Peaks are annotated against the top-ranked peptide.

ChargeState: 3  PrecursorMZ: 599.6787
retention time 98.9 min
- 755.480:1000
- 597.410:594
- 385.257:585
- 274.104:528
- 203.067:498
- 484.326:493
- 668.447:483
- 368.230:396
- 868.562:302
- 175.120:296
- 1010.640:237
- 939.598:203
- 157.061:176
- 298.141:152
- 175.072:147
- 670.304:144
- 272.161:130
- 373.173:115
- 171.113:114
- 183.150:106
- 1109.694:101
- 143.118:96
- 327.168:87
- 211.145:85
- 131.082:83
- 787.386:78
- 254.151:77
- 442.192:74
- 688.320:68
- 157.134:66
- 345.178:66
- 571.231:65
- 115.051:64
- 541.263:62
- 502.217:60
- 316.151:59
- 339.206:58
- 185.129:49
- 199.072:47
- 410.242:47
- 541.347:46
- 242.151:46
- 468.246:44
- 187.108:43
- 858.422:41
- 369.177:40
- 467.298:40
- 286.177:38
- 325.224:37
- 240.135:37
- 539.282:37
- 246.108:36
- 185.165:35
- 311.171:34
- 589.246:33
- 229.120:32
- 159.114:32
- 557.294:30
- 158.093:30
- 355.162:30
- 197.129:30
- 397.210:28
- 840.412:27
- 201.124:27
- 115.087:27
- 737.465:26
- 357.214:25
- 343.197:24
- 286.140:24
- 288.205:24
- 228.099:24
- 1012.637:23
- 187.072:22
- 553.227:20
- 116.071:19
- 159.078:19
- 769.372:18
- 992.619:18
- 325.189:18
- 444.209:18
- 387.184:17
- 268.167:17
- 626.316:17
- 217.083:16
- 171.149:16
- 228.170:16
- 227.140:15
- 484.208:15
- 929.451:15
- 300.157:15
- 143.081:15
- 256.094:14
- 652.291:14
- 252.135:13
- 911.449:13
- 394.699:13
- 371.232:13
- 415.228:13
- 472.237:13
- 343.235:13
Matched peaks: 755.480 (y7); 597.410 (y5); 385.257 (y3); 274.104 (b3); 203.067 (b2); 484.326 (y4); 668.447 (y6); 368.230 (y3-NH3); 868.562 (y8); 175.120 (y1); 1010.640 (y10); 939.598 (y9); 298.141 (VES-H2O internal); 175.072 (a2); 670.304 (b7-H2O); 272.161 (ALS internal); 373.173 (b4); 171.113 (AV internal); 183.150 (PI-CO internal); 143.118 (AV-CO internal); 211.145 (PI internal); 131.082 (SA-CO internal); 787.386 (b8); 254.151 (ALS-H2O internal); 688.320 (b7); 157.134 (AL-CO internal); 345.178 (a4); 502.217 (b5); 316.151 (VES internal); 185.129 (AL internal); 199.072 (ES-H2O internal); 242.151 (VAA internal); 187.108 (SV internal); 858.422 (b9); 467.298 (y4-NH3); 286.177 (SVV internal); 246.108 (a3); 589.246 (b6); 229.120 (VE internal); 159.114 (SV-CO internal); 158.093 (y1-NH3); 355.162 (b4-H2O); 197.129 (VP internal); 840.412 (b9-H2O); 201.124 (LS internal); 115.087 (AA-CO internal); 737.465 (y7-H2O); 357.214 (SVVA internal); 343.197 (AALS internal); 286.140 (DAV internal); 288.205 (y2); 187.072 (DA internal); 159.078 (SA internal); 769.372 (b8-H2O); 268.167 (SVV-H2O internal); 217.083 (ES internal); 484.208 (b5-H2O); 300.157 (AVE internal); 143.081 (AA internal); 256.094 (b3-H2O); 911.449 (b10-H2O); 371.232 (SAIV internal)
Best candidate: SDAVESVVAALSAIVPIR
How sure: almost certain, 99%
Mods: none | Precursor error: +5.5 ppm | Bonds covered: 16 of 17 | Protein match: Cytidylate kinase (cmk, A0AA87NSD3) | Observed mass: 1796.014 Da | Residues whose order the peaks leave open: S1-D2

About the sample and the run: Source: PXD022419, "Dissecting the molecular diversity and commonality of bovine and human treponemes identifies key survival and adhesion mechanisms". Sample details: organism: Treponema sp. T19; material: cell pellet. The digestion used trypsin. The instrument in this experiment was Q Exactive.